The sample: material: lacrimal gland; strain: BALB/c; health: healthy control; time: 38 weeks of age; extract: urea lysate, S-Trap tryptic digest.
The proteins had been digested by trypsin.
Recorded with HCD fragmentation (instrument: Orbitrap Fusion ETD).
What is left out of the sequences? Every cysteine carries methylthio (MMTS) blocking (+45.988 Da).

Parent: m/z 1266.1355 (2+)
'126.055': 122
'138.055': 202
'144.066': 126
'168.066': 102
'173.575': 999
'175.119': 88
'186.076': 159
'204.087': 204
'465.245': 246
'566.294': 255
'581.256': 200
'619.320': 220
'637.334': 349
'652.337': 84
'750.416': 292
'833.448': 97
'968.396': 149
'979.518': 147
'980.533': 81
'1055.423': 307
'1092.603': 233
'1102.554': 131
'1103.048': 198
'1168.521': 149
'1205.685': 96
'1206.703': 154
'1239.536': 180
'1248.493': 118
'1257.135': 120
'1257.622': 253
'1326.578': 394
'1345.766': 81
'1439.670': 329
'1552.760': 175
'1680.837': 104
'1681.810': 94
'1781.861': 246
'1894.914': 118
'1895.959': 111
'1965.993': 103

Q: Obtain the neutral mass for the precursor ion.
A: Subtract 1.00728 from the m/z and multiply the result by 2: 2530.256 Da.

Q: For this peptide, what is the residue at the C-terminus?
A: Arginine, symbol R.

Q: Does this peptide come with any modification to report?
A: No, none to report.

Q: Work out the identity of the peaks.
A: 175.119 = y(1); 581.256 = y(5); 968.396 = y(10); 1055.423 = y(11); 1168.521 = y(12); 1239.536 = y(13); 1326.578 = y(14); 1439.670 = y(15); 1552.760 = y(16); 1680.837 = y(17); 1781.861 = y(18); 1894.914 = y(19); 1965.993 = y(20); 1102.554 = y(22)++; 465.245 = b(4); 566.294 = b(5); 637.334 = b(6); 750.416 = b(7); 979.518 = b(9); 1092.603 = b(10); 1205.685 = b(11); 619.320 = b(6)-H2O; 833.448 = b(8)-H2O; 1345.766 = b(13)-H2O; 1257.135 = precursor-H2O++; 1257.622 = precursor-NH3++; 1103.048 = y(22)++ isotope

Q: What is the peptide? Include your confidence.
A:
- DIVHTAITQIISALSGGSADLCGSR: high

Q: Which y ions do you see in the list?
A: y1, y5, y10, y11, y12, y13, y14, y15, y16, y17, y18, y19, y20 and y22.